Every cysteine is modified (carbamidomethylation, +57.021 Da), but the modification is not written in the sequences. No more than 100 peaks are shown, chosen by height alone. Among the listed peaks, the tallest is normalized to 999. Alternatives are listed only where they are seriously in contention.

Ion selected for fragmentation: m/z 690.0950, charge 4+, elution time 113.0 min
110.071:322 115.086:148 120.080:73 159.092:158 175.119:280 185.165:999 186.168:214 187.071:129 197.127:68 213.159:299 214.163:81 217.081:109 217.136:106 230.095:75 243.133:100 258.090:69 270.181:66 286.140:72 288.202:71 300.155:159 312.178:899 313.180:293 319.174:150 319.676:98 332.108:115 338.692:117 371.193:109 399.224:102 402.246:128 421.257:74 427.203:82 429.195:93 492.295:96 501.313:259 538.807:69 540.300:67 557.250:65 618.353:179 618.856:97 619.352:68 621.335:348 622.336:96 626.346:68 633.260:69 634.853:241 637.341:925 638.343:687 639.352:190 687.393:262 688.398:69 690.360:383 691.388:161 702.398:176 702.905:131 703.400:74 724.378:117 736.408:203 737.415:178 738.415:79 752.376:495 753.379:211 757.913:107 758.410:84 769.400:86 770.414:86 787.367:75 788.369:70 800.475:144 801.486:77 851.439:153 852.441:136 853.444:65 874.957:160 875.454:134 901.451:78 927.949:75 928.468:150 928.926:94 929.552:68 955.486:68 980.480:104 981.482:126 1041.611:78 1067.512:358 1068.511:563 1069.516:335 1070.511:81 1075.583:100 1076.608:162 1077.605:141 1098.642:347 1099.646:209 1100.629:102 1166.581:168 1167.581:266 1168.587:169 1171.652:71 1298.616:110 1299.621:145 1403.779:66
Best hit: GILHAEMPCSEEPAHGLQLWVNLR
How sure: confident
Modified residues: only the fixed ones
Elemental formula: C121H189N35O35S2
Calculated monoisotopic mass: 2756.3527 Da
Share of listed intensity explained: 28%
Cleavages seen: 15 of 23
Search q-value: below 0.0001
Order not shown by the fragments: G1-H4, P8-C9, S10-E12, P13-A14, L17-Q18
Ions assigned:
immonium H: 110.071
immonium W: 159.092
y1: 175.119
y2: 288.202
y3: 402.246
b4: 421.257
b5: 492.295
y4: 501.313
y10(2+): 618.353
y10(2+)+i: 618.856
b6: 621.335
b6+i: 622.336
y5: 687.393
y5+i: 688.398
y12(2+): 702.398
y12(2+)+i: 702.905
y12(2+)+2i: 703.400
a7: 724.378
b7: 752.376
b7+i: 753.379
y13-18(2+): 757.913
y13-18(2+)+i: 758.410
y6: 800.475
y15(2+): 874.957
y15(2+)+i: 875.454
y8: 1041.611
y9: 1098.642
y9+i: 1099.646
y12: 1403.779
Another precursor seems to contribute: IVGELEQMVSEDVPLDHR/3 at m/z 689.34, with b2 213.159, b3 270.181, y2 312.178, b4 399.224, y3 427.203, y5 637.341, y6 736.408, y7 851.439, y8 980.480, y9 1067.512, y10 1166.581

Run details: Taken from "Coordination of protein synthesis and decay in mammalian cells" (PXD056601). The sample derives from Mus musculus. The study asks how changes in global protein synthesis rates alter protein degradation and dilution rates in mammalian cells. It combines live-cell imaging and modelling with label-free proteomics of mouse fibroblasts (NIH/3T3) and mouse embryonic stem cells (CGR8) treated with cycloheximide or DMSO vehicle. Protein cleavage by trypsin. Instrument: Orbitrap Exploris 480 (fragmentation by HCD).